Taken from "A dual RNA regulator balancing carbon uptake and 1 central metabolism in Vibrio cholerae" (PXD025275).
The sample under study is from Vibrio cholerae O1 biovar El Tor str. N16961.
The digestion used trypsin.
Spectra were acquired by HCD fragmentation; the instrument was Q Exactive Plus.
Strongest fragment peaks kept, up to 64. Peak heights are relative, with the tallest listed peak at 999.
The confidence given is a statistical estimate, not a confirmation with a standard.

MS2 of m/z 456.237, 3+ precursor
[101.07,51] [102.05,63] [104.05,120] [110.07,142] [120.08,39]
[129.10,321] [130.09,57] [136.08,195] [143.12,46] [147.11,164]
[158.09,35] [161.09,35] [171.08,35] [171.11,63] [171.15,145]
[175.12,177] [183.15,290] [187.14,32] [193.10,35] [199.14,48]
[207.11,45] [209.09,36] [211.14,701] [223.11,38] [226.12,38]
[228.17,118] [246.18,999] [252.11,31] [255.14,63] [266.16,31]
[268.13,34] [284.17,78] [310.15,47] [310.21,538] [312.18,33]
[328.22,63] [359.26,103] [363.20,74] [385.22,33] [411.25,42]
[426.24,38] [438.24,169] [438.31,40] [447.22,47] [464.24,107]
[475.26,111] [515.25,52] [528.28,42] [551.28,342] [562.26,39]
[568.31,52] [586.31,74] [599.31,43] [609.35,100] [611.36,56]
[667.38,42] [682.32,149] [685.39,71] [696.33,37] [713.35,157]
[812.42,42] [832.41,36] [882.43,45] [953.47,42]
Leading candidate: VADKATVMSTSTR
Confidence: confident
Modifications: none | Chemical formula: C55H99N17O21S | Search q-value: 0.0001 | Source protein: Aconitate hydratase B (VC_0604, Q9KUB8) | Protein positions: 779-791 | Species: Vibrio cholerae | Observed mass: 1365.689 Da
Annotation: {"immonium M": 104.05, "a2": 143.12, "y1-NH3": 158.09, "b2": 171.11, "y1": 175.12, "b3-H2O": 268.13, "y3": 363.20, "y4-NH3": 447.22, "y4": 464.24, "y5": 551.28, "b6-H2O": 568.31, "b6": 586.31, "b7-H2O": 667.38, "y6": 682.32, "b7": 685.39, "y8": 882.43, "y9": 953.47}